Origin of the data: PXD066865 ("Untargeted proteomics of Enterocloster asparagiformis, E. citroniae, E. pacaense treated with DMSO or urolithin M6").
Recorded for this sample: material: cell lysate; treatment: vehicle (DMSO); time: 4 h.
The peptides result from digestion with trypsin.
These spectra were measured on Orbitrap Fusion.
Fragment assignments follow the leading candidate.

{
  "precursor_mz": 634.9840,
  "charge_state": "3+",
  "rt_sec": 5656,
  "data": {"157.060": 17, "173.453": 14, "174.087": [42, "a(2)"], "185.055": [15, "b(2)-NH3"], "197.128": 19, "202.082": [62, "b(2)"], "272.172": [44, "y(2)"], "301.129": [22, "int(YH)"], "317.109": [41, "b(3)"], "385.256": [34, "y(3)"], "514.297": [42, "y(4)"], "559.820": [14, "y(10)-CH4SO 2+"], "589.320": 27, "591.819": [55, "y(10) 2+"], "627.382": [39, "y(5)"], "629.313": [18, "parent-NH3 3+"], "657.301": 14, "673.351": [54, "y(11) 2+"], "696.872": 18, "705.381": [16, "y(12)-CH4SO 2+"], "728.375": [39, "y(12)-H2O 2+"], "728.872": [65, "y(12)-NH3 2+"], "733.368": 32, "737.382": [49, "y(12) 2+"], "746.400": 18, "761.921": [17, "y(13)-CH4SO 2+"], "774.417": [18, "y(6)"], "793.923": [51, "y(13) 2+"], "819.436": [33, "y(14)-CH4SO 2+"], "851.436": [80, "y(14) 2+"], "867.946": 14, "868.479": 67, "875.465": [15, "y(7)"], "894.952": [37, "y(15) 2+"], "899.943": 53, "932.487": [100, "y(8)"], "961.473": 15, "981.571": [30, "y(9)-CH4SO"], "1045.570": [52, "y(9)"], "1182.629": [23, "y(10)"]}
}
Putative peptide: NSDIQYHIGTM(ox)IEIPR (prob. 99%)
Monoisotopic mass: 1901.9305 Da
Explained intensity: 78%
Bonds covered: 14 of 15
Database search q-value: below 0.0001
Measured neutral mass: 1901.930 Da